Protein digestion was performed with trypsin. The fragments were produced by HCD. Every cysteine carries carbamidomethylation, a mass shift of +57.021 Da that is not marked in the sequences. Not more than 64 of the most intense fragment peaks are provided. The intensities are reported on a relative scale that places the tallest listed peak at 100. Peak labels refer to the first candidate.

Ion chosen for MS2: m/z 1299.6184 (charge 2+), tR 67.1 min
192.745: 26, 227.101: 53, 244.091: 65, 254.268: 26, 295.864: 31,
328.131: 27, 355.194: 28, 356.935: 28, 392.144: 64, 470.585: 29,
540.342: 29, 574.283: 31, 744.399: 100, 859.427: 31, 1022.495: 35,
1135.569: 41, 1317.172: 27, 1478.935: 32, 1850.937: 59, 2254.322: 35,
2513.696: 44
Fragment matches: 574.283 y5 | 744.399 y7 | 859.427 y8 | 1022.495 y9 | 1135.569 y10 | 1850.937 y16 | 244.091 b2 | 227.101 int. PE | 355.194 int. PEK | 392.144 int. FED
Candidate peptides: {"ENFEDLPEKFDVIYDAVGQVDR": "good, 90%"}
Formula: C116H172N28O40 | Theoretical neutral mass: 2597.2286 Da | Precursor mass error: -2.4 ppm | Explained intensity: 60% | Cleavages seen: 7 of 21 | Measured neutral mass: 2597.222 Da